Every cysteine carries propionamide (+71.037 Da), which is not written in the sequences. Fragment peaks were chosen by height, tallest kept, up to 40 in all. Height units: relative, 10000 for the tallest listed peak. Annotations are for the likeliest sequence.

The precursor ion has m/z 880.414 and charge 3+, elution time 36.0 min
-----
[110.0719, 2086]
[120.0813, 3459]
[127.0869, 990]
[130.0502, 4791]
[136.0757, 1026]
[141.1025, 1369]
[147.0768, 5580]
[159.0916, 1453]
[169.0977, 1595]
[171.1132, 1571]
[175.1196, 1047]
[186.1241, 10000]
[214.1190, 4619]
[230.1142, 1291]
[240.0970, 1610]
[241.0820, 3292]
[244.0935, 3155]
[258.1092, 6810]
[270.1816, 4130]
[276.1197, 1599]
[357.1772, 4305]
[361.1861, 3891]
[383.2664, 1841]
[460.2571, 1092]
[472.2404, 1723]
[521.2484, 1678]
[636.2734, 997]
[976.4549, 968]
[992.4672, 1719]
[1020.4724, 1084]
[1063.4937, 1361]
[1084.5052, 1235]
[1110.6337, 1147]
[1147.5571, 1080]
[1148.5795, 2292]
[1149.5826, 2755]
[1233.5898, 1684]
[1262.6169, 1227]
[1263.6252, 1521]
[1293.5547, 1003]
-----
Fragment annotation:
* 186.1241 = a2+
* 258.1092 = y2-H2O+
* 147.0768 = y1+
* 130.0502 = y1-NH3+
* 214.1190 = b2+
* 357.1772 = y3-H2O+
* 361.1861 = b3+
* 120.0813 = imm F
* 110.0719 = imm H
* 472.2404 = y4+
* 992.4672 = y9+
* 1233.5898 = b11+
* 276.1197 = y2+
* 171.1132 = IG internal
* 1063.4937 = b9+
* 1084.5052 = b20++
* 460.2571 = b4+
* 1020.4724 = b19++
* 136.0757 = imm Y
* 1293.5547 = y12+
* 976.4549 = b8+
Best hit: NVFVYTHDSIGLGEDGPTHQPVEQ, probability 0.99
Intensity explained: 64%
Bond coverage: 12 of 23
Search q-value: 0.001
Observed mass: 2638.220 Da
Residues whose order the peaks leave open: N1-V2, Y5-D8, I10-G11, G13-D15, G16-H19, P21-V22

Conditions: Digested with trypsin. Tandem mass spectra were obtained on Q Exactive.